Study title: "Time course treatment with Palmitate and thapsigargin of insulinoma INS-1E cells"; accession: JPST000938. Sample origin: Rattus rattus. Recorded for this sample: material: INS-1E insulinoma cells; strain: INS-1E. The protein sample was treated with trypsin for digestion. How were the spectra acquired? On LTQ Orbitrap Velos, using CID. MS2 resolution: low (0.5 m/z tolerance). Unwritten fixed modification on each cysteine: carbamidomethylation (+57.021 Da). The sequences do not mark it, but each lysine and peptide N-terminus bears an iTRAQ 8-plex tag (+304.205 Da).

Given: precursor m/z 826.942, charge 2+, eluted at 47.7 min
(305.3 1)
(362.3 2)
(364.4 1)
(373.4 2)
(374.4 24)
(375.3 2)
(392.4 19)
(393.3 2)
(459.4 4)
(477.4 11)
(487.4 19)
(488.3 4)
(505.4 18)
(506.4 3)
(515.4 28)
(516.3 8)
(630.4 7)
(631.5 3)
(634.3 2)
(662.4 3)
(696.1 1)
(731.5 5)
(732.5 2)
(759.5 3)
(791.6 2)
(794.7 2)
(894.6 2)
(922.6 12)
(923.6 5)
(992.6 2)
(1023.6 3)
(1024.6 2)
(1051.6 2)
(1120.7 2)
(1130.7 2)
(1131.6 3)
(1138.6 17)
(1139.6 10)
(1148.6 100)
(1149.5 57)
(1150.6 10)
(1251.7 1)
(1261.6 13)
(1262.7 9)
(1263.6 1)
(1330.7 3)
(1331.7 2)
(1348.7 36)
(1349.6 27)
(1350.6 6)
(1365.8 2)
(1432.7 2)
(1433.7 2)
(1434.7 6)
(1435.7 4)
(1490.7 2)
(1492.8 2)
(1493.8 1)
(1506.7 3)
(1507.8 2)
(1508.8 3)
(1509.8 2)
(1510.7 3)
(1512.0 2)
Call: SIPEYEDINLR [confident]
Modifications: only the fixed ones; Chemical formula: C66[13C]7H117N18[15N]O24; Calculated monoisotopic mass: 1651.8724 Da; Share of listed intensity explained: 79%; Backbone bonds with an ion: 9 of 10; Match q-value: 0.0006; Source protein: Holocarboxylase synthetase (Hlcs, D4AA38); Order not shown by the fragments: L10-R11
Fragment matches: 515.4 = y4, 630.4 = y5, 759.5 = y6, 922.6 = y7, 1051.6 = y8, 1148.6 = y9, 1261.6 = y10, 392.4 = b1, 505.4 = b2, 731.5 = b4, 894.6 = b5, 1023.6 = b6, 1138.6 = b7, 1251.7 = b8, 1365.8 = b9, 1131.6 = y9-17, 487.4 = b2-18, 1348.7 = b9-17, 477.4 = a2, 393.3 = b1 isotope, 506.4 = b2 isotope, 516.3 = y4 isotope, 732.5 = b4 isotope, 923.6 = y7 isotope, 1024.6 = b6 isotope, 1139.6 = b7 isotope, 1149.5 = y9 isotope, 1262.7 = y10 isotope, 1349.6 = b9-17 isotope